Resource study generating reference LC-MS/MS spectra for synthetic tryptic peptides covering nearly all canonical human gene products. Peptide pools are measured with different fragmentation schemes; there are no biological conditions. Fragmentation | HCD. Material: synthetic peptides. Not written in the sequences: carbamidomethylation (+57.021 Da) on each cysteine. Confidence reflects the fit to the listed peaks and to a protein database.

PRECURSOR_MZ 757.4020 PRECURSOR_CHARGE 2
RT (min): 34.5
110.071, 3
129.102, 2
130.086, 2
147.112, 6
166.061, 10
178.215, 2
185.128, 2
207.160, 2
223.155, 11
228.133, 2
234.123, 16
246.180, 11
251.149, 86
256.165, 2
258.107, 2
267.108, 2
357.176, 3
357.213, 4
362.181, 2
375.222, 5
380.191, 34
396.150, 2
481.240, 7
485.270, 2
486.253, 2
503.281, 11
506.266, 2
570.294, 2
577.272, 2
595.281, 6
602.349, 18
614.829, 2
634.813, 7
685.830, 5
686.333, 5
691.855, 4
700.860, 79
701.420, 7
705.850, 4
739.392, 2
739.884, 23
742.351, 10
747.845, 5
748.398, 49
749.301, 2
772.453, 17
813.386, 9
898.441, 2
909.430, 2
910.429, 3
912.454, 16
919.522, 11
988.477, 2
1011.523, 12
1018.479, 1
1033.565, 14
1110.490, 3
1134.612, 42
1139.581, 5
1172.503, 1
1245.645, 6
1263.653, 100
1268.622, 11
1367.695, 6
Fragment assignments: 147.112 y1, 246.180 y2, 375.222 y3, 503.281 y4, 602.349 y5, 701.420 y6, 772.453 y7, 919.522 y8, 1033.565 y9, 1134.612 y10, 1263.653 y11, 700.860 y12++, 251.149 b2, 380.191 b3, 481.240 b4, 595.281 b5, 742.351 b6, 813.386 b7, 912.454 b8, 1011.523 b9, 506.266 b9++, 1139.581 b10, 570.294 b10++, 1268.622 b11, 634.813 b11++, 1367.695 b12, 129.102 y1-H2O, 130.086 y1-NH3, 357.213 y3-H2O, 485.270 y4-H2O, 486.253 y4-NH3, 1245.645 y11-H2O, 691.855 y12-H2O++, 362.181 b3-H2O, 577.272 b5-H2O, 223.155 a2, 748.398 p-H2O++, 228.133 int. VQ, 258.107 int. QE, 267.108 int. HE, 357.176 int. VQE, 110.071 H immonium
Proposed sequence: LHETNFAVVQEVK (99%)
Chemical formula: C68H108N18O21 | Calculated mass: 1512.7936 Da | Matched intensity: 87% | Cleavages seen: 12 of 12 | Neutral mass: 1512.789 Da | Residues whose order the peaks leave open: none